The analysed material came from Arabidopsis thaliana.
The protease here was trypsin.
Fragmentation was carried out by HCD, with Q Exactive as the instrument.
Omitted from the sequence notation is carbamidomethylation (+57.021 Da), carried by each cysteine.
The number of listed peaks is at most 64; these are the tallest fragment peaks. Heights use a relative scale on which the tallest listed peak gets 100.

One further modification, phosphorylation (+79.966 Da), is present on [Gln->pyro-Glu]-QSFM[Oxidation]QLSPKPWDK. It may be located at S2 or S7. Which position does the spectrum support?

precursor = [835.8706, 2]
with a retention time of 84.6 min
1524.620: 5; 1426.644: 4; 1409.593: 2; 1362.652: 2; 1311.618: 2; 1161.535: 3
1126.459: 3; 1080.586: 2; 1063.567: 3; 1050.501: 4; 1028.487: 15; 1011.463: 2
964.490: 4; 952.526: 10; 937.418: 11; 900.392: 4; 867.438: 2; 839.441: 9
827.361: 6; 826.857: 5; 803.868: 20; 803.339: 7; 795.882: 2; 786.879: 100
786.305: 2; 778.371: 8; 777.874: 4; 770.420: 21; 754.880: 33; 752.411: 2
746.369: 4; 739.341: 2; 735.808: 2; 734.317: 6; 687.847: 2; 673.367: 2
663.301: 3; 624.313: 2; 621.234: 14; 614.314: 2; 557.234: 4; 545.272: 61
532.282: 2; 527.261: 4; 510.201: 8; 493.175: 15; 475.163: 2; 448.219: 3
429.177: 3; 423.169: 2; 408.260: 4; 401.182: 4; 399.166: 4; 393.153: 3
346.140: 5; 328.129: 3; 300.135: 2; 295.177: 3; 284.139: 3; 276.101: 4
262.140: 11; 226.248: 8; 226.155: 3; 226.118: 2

The assignment to S7 agrees with b4 at 493.175, b5 at 621.234 and y7 at 937.418, while the assignment to S2 does not. The site of modification is S7; the peptide is [Gln->pyro-Glu]-QSFM[Oxidation]QLS[Phospho]PKPWDK.

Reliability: 0.99
Peak assignments: y2 262.140, y3 448.219, y4 545.272, y5 673.367, y6 770.420, y7 937.418, y8 1050.501, y10++ 663.301, b3 346.140, b4 493.175, b5 621.234, b6 734.317, b9 1126.459, b11 1409.593, b12 1524.620, y4-H2O 527.261, y6-H2O 752.411, y7-H3PO4 839.441, y8-H3PO4 952.526, y9-H3PO4 1080.586, y9-NH3 1161.535, y10-H3PO4++ 614.314, y11-H3PO4++ 687.847, b3-H2O 328.129, b4-CH4SO 429.177, b4-H2O 475.163, b5-CH4SO 557.234, b7-H3PO4 803.339, b8-H3PO4 900.392, b9-H3PO4 1028.487, b11-H3PO4 1311.618, b12-H3PO4 1426.644, precursor-H3PO4++ 786.879, precursor-CH4SO++ 803.868, precursor-H2O++ 826.857, precursor-NH3++ 827.361, int. PK 226.155, int. M[Oxidation]Q 276.101, int. PW 284.139, int. S[Phospho]PK 393.153, int. PWD 399.166, int. FM[Oxidation]Q 423.169, int. SFM[Oxidation]Q 510.201, int. PKPWD 624.313